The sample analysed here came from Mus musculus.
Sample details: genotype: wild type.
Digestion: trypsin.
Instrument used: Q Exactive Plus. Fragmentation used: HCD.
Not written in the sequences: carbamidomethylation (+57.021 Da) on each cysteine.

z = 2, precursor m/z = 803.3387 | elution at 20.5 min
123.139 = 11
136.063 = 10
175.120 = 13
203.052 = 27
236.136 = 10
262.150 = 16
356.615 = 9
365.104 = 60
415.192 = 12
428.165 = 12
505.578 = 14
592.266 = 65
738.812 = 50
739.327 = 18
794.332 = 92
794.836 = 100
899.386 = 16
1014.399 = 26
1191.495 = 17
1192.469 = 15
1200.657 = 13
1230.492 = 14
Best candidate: EERPSQGDDSENSR, high, 99%
Share of listed intensity explained: 68%
Species: Mus musculus
Neutral mass: 1604.663 Da
Order not fixed by the main ion series: E2-R3, P4-D8, S10-E11
Labelled peaks:
ion	m/z
y(1)	175.120
y(2)	262.150
b(3)	415.192
y(5)	592.266
y(13)^2+	738.812
prec-H2O^2+	794.332
prec-NH3^2+	794.836
b(8)	899.386
b(9)	1014.399
y(11)	1191.495
b(11)	1230.492